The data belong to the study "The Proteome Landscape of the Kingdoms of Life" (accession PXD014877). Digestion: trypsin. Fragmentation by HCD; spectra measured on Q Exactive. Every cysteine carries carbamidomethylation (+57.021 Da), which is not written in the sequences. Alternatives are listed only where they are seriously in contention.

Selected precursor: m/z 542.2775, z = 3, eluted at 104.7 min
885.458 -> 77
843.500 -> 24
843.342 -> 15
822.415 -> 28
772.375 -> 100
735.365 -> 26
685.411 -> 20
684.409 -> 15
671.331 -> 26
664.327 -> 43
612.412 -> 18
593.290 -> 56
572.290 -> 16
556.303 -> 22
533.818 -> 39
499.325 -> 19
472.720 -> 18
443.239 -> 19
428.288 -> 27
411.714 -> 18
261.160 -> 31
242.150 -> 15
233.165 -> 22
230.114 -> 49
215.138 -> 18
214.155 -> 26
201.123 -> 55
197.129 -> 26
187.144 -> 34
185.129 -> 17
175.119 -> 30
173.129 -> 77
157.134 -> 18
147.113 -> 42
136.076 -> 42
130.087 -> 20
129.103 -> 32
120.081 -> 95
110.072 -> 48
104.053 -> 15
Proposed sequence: LTQDLFTAAAGSSASGK
Confidence: probable
Other candidates: none in contention
Elemental formula: C69H113N19O26
Calculated mass: 1623.8104 Da
Precursor error: +0.2 ppm
Bond coverage: 5 of 16
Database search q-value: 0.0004
Measured neutral mass: 1623.811 Da
Order taken from the database: L1-T2, Q3-A8, G11-G16
Peak identities:
- 147.113: y1
- 593.290: y7
- 664.327: y8
- 735.365: y9
- 215.138: b2
- 129.103: y1-18
- 130.087: y1-17
- 197.129: b2-18
- 187.144: a2
- 120.081: imm F